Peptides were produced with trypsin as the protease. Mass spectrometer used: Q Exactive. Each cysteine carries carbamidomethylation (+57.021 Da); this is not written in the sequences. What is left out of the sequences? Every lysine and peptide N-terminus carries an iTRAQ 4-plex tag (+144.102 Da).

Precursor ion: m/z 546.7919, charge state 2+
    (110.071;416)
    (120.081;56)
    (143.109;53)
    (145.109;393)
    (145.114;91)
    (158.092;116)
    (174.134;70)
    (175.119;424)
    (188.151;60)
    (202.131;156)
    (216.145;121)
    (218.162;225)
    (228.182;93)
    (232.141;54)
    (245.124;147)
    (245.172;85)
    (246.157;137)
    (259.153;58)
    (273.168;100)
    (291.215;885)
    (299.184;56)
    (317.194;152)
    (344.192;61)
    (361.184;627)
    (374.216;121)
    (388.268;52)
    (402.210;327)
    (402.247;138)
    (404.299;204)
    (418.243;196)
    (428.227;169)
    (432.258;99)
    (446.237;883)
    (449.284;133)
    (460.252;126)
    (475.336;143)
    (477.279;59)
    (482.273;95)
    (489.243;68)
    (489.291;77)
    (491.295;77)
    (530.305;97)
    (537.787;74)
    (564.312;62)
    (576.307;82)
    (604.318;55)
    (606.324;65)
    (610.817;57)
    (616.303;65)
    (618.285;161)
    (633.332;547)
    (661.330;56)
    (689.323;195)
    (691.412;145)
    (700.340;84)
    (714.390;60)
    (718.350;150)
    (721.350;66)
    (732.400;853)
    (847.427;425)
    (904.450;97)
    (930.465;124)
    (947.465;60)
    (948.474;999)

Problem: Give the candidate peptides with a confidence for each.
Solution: TDVGGSGLSR
P(correct): 99%

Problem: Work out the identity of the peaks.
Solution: 145.109 -> cleaved tag; 158.092 -> y1-NH3; 175.119 -> y1; 218.162 -> a1; 245.124 -> y2-NH3; 246.157 -> b1; 361.184 -> b2; 432.258 -> y4; 460.252 -> b3; 537.787 -> prec-H2O(2+); 576.307 -> y6; 616.303 -> y7-NH3; 633.332 -> y7; 661.330 -> b6; 700.340 -> b7-H2O; 714.390 -> y8-H2O; 718.350 -> b7; 732.400 -> y8; 847.427 -> y9

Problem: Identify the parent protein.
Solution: Isobutyryl-CoA dehydrogenase, mitochondrial (Acad8, Q9D7B6), residues 91 to 100.

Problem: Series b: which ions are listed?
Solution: b1, b2, b3, b6 and b7.

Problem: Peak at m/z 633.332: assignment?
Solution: Ion: y7. m/z: 633.332. Corresponds to the last 7 residues (GGSGLSR), charge 1+.

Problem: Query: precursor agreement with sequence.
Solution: The mass error is 0.0 ppm, as the calculated m/z is 546.7919.